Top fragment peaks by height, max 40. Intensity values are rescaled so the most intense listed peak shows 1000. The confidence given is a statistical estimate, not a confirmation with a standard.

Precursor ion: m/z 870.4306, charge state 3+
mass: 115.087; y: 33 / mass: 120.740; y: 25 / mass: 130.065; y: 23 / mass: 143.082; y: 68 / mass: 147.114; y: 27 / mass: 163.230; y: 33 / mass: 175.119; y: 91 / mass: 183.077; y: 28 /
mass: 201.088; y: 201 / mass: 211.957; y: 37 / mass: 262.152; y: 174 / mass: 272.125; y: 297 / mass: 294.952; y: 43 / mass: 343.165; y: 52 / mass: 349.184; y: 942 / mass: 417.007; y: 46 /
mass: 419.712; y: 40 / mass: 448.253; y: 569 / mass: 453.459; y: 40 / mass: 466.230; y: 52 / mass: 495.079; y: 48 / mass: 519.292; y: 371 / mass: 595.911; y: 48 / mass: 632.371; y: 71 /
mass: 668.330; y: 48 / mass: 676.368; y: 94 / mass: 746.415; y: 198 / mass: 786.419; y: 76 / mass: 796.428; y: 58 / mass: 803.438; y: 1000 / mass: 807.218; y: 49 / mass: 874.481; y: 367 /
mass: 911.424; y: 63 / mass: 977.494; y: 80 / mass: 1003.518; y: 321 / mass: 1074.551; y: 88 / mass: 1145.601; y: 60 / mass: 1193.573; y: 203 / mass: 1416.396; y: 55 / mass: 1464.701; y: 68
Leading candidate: SPPPSPITEASEAAEAAEAGNLAVSSR (prob. 99%)
Precursor mass error: +3.2 ppm; Protein match: 182 kDa tankyrase-1-binding protein (TNKS1BP1, Q9C0C2); Position in protein: 494-520; Taxon: Homo sapiens; Precursor neutral mass: 2608.270 Da; Order taken from the database: S1-S5, P6-I7, T8-A10, S11-E12, A13-E15
Ions assigned:
  175.119 y1+
  262.152 y2+
  349.184 y3+
  448.253 y4+
  519.292 y5+
  632.371 y6+
  746.415 y7+
  803.438 y8+
  874.481 y9+
  1003.518 y10+
  1074.551 y11+
  1145.601 y12+
  466.230 b5+
  676.368 b7+
  977.494 b10+
  1193.573 b12+
  1464.701 b15+
  786.419 y8-NH3+
  115.087 internal AA-CO
  143.082 internal AA
  183.077 internal EA-H2O
  201.088 internal EA
  272.125 internal EAA
  343.165 internal AAEA

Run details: Organism of origin: Homo sapiens. Ion dissociation was performed by HCD.